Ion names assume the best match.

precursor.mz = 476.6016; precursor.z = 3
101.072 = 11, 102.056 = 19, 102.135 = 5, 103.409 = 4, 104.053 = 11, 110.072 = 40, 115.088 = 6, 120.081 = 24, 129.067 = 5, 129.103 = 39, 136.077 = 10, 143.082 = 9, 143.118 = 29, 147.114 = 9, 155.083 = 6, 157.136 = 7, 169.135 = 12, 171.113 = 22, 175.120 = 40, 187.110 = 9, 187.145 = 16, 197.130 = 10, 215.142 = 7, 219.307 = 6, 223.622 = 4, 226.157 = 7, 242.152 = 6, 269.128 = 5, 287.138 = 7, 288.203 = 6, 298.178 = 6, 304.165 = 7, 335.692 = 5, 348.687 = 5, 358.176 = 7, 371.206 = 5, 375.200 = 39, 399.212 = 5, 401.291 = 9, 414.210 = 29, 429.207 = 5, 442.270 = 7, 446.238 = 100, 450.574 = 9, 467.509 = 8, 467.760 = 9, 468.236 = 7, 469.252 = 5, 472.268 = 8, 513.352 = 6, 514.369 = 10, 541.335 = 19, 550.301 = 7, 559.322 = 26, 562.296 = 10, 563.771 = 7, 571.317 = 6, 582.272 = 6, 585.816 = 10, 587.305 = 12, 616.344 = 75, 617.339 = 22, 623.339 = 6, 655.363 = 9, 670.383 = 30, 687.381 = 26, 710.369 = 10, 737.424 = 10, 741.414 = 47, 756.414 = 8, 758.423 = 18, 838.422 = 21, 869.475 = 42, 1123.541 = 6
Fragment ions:
- 175.120: y1
- 304.165: y2
- 375.200: y3
- 446.238: y4
- 223.622: y4++
- 559.322: y5
- 616.344: y6
- 687.381: y7
- 758.423: y8
- 442.270: b4
- 541.335: b5
- 670.383: b6
- 335.692: b6++
- 741.414: b7
- 371.206: b7++
- 869.475: b9
- 287.138: y2-NH3
- 358.176: y3-NH3
- 429.207: y4-NH3
- 101.072: int. AG-CO
- 115.088: int. AA-CO
- 129.067: int. AG
- 143.082: int. AA
- 143.118: int. GL-CO
- 171.113: int. GL
- 242.152: int. AGL
- 102.056: imm E
Top candidate: KALEVEAAGLAAER, 0.99
Mass error: +3.5 ppm
Observed mass: 1426.783 Da
Residues the ladder does not order: K1-E4

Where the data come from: Species of origin: Desulfofundulus sp. TPOSR. Conditions of this sample: strain: TPOSR (DSM 110707); genome: GCF_011393055.1; material: cells; treatment: lactate (20 mM) as electron donor; time: mid-exponential phase. Enzymatic digestion was performed using trypsin. Measured on Orbitrap Exploris 480 (HCD).